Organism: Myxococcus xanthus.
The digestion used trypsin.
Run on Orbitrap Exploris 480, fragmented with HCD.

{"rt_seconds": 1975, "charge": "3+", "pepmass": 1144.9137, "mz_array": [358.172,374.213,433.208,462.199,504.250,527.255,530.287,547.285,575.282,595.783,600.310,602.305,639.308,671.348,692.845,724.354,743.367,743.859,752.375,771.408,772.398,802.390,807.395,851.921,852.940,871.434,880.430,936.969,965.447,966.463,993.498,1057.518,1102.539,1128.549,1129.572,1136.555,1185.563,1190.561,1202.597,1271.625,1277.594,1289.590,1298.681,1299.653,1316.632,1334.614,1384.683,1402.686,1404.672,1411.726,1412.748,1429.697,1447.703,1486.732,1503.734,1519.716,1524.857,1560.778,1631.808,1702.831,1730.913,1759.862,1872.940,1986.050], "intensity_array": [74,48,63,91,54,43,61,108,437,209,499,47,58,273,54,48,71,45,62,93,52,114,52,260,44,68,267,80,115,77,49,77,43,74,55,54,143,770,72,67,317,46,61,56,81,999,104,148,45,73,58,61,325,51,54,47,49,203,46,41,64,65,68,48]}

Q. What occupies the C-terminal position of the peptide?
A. Arginine, R.

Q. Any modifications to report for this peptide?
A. Modifications to report: none.

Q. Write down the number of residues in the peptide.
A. Residue count: 33.

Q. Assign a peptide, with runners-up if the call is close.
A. FIGDAAPVSQDTSITQAGIILGSPQYMAPEQAR
Confidence: 99%

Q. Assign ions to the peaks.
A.
- 358.172: int(TQAG)
- 374.213: y3
- 433.208: b4
- 504.250: b5
- 547.285: a6
- 575.282: b6
- 595.783: y10²⁺
- 600.310: y5
- 639.308: y11²⁺
- 671.348: y6
- 724.354: y13²⁺
- 771.408: b8
- 802.390: y7
- 965.447: y8
- 1190.561: y10
- 1277.594: y11
- 1289.590: b13
- 1334.614: y12
- 1384.683: b14-H2O
- 1402.686: b14
- 1447.703: y13
- 1503.734: b15
- 1560.778: y14
- 1631.808: b16
- 1702.831: b17
- 1730.913: y16
- 1759.862: b18
- 1872.940: b19

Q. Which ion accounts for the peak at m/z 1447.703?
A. m/z 1447.703 is labelled y13, which refers to the last 13 residues (LGSPQYMAPEQAR), charge 1+.

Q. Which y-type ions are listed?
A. y3, y5, y6, y7, y8, y10, y11, y12, y13, y14 and y16.